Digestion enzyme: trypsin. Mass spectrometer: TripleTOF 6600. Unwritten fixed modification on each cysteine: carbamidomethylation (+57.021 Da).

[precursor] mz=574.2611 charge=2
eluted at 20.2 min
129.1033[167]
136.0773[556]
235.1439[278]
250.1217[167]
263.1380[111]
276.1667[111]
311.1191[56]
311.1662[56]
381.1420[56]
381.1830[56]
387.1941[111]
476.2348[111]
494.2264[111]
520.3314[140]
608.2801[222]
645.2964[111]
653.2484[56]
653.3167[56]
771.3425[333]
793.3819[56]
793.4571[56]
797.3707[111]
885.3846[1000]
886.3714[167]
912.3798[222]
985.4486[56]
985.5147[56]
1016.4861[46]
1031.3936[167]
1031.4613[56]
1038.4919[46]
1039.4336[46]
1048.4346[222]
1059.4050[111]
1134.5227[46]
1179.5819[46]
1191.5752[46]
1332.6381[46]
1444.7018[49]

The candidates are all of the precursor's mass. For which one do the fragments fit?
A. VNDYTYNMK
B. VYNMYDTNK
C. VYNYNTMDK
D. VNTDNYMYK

C

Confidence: highly likely
Ions assigned:
885.3846  y7
136.0773  imm(Y)
771.3425  y6
235.1439  a2
1048.4346  y8
129.1033  y1-H2O
886.3714  b7
1031.3936  y8-NH3
263.1380  b2
494.2264  y4